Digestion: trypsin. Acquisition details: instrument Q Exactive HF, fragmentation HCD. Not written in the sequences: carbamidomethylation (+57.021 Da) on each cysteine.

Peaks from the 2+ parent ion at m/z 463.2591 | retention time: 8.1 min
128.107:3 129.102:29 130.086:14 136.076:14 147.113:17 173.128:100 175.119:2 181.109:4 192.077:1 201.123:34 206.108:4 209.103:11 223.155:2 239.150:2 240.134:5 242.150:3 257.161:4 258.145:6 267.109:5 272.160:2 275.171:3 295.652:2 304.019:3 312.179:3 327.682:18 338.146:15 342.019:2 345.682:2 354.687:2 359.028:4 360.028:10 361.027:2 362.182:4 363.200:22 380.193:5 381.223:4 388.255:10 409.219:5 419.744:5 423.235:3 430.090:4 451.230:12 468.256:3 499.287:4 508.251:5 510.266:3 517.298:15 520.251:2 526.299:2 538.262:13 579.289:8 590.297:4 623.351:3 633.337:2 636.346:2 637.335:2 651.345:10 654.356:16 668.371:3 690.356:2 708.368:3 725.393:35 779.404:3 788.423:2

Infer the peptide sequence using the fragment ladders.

Neutral precursor mass: 924.504 Da, from m/z 463.2591 at charge 2+.

y series, C-terminal end first, starting from the mass of water plus a proton (19.018):
y1 147.113: +128.095 = K
y2 275.171: +128.058 = Q
y3 388.255: +113.084 = L/I
y4 517.298: +129.043 = E
y5 654.356: +137.058 = H
y6 725.393: +71.037 = A
MH+ - last y ion: 200.12 = a gap (could be L/I + S, or T + V, in either order)

b series read N-terminus first; origin at a proton (1.007):
b2 201.123: +200.116 = a gap (could be L/I + S, or T + V, in either order)
b3 272.160: +71.037 = A
b4 409.219: +137.059 = H
b5 538.262: +129.043 = E
b6 651.345: +113.083 = L/I
b7 779.404: +128.059 = Q
Subtract the last b ion from the whole peptide (MH+, less water): 128.10 = K

Partial sequence: {200.116}AHELQK. Any L could be I.

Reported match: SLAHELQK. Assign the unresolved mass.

200.116: SL, 200.116 by calculation
Its calculated mass is 924.503 Da, and the precursor gives 924.504.

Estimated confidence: confident
Identified fragments:
* 129.102 = y1-H2O
* 130.086 = y1-NH3
* 147.113 = y1
* 173.128 = a2
* 181.109 = AH-CO internal
* 201.123 = b2
* 209.103 = AH internal
* 242.150 = LQ internal
* 257.161 = y2-H2O
* 258.145 = y2-NH3
* 267.109 = HE internal
* 272.160 = b3
* 275.171 = y2
* 327.682 = y5 2+
* 338.146 = AHE internal
* 354.687 = y6-NH3 2+
* 362.182 = HEL-H2O internal
* 363.200 = y6 2+
* 380.193 = HEL internal
* 381.223 = a4
* 388.255 = y3
* 409.219 = b4
* 419.744 = y7 2+
* 451.230 = LAHE internal
* 499.287 = y4-H2O
* 508.251 = HELQ internal
* 510.266 = a5
* 517.298 = y4
* 520.251 = b5-H2O
* 538.262 = b5
* 623.351 = a6
* 633.337 = b6-H2O
* 636.346 = y5-H2O
* 637.335 = y5-NH3
* 651.345 = b6
* 654.356 = y5
* 708.368 = y6-NH3
* 725.393 = y6
* 779.404 = b7